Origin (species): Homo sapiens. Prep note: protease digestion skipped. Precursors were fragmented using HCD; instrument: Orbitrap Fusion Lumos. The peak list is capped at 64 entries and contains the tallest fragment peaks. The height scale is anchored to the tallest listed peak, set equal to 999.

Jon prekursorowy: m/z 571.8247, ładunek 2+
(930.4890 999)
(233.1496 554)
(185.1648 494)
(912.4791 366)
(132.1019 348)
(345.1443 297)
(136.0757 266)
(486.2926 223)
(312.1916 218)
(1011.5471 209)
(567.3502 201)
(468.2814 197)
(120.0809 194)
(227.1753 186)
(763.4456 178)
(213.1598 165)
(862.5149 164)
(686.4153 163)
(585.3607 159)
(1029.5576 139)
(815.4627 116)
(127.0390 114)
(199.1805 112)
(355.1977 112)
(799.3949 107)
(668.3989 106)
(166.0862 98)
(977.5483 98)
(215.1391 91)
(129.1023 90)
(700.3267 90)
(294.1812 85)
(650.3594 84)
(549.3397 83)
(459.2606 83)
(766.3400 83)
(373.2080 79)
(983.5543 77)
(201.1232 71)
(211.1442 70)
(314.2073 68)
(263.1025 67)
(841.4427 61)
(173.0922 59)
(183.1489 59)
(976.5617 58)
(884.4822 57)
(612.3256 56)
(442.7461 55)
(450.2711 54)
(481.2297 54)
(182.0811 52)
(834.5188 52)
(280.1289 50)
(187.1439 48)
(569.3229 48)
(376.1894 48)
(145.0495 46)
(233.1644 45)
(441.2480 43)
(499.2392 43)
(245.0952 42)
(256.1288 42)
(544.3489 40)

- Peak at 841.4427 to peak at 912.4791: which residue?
  The spacing comes out at 71.0364. That corresponds to alanine (A), residue mass 71.0371.

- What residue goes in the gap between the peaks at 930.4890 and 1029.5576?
  Difference 99.0686, in line with valine (V) (residue mass 99.0684).

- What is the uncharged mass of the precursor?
  1141.635 Da, the result of (m/z minus 1.00728) times 2.

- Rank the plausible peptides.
  - LVDELRDAVL (confidence 0.99)

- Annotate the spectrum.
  [(132.1019, "y1"), (185.1648, "a2"), (213.1598, "b2"), (355.1977, "b6-NH3++"), (686.4153, "y6"), (815.4627, "y7"), (841.4427, "b7"), (884.4822, "a8"), (912.4791, "b8"), (930.4890, "y8"), (983.5543, "a9"), (1011.5471, "b9"), (1029.5576, "y9")]

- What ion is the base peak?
  The peak at m/z 930.4890 comes from y8, that is, the last 8 residues (DELRDAVL), charge 1+.

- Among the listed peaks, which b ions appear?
  b2, b7, b8 and b9.

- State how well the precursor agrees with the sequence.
  The expected m/z is 571.8244, making the error +0.5 ppm.